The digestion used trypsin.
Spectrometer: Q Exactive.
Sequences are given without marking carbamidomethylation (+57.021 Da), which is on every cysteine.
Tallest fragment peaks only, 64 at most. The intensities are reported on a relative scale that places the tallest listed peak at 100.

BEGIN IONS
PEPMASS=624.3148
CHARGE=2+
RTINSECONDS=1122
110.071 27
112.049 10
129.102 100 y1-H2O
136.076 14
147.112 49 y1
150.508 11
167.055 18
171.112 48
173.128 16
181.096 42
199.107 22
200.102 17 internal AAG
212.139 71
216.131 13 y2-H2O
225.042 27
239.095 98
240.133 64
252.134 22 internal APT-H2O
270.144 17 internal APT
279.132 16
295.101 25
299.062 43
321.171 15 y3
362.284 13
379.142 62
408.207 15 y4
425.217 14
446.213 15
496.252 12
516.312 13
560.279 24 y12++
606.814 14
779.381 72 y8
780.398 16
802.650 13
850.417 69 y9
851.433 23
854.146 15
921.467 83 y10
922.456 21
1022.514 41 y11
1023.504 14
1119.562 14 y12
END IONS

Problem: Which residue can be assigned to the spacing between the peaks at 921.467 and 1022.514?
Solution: The residue matching the gap of 101.047 is threonine (T), residue mass 101.048.

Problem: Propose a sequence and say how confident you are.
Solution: GAPTAAGVNTSSSK
Confidence: 99%

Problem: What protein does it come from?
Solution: Androglobin (MEDL_27869, A0A8S3S486), residues 784 to 797.

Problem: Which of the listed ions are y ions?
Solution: y1, y3, y4, y8, y9, y10, y11 and y12.

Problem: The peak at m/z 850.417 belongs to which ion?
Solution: The ion observed at m/z 850.417 is y9. It represents the last 9 residues (AGVNTSSSK), charge 1+.